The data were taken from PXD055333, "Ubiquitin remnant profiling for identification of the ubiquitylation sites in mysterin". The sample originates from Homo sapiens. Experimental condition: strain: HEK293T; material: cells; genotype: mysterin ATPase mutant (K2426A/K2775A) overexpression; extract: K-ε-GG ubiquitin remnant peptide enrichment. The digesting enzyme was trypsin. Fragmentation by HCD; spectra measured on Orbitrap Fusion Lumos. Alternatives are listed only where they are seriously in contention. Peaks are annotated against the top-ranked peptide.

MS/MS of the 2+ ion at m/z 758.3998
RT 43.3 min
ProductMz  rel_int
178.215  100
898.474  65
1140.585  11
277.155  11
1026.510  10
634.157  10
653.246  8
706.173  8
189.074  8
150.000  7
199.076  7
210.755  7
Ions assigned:
277.155  b2
898.474  y7
1140.585  y9
Sequence: YLVNQPPSK(+114.04)AER
ID confidence: 90%
Monoisotopic mass: 1514.7841 Da
Error: +0.6 ppm
Bonds covered: 3 of 11
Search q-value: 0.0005
Protein: Long-chain fatty acid transport protein 3 (SLC27A3, Q5K4L6)
Taxon: Homo sapiens
Precursor neutral mass: 1514.785 Da